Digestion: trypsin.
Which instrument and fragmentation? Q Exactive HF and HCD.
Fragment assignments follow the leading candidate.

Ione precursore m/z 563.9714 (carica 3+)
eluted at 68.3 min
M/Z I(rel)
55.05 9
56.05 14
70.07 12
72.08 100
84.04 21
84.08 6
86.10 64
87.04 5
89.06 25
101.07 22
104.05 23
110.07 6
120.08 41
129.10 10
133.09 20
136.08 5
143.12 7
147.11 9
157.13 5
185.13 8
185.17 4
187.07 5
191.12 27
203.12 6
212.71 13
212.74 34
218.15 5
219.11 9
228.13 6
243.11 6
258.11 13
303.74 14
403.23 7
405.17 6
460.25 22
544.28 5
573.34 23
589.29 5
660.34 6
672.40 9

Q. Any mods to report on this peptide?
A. No, there is none to report.

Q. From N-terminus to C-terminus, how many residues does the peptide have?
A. Residues: 17.

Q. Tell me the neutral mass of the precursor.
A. Taking the proton mass 1.00728 off the m/z and then multiplying by 3 gives 1688.892 Da.

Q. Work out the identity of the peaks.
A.
72.08: immonium V
86.10: immonium L/I
120.08: immonium F
191.12: a2
104.05: immonium M
573.34: y6
101.07: immonium Q
460.25: y5
84.04: immonium E-H2O
258.11: internal-GEA
129.10: y1-H2O
672.40: y7
219.11: b2
147.11: y1
185.13: internal-AL
403.23: y4
243.11: internal-GNA
660.34: b7
84.08: immonium K-NH3
228.13: internal-VQ
405.17: b4
157.13: internal-AL-CO
218.15: y2
187.07: internal-GE
589.29: b6

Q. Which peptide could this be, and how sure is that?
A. AFGEALAVQMVIGNAAK [99%]

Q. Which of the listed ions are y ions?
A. y1, y2, y4, y5, y6 and y7.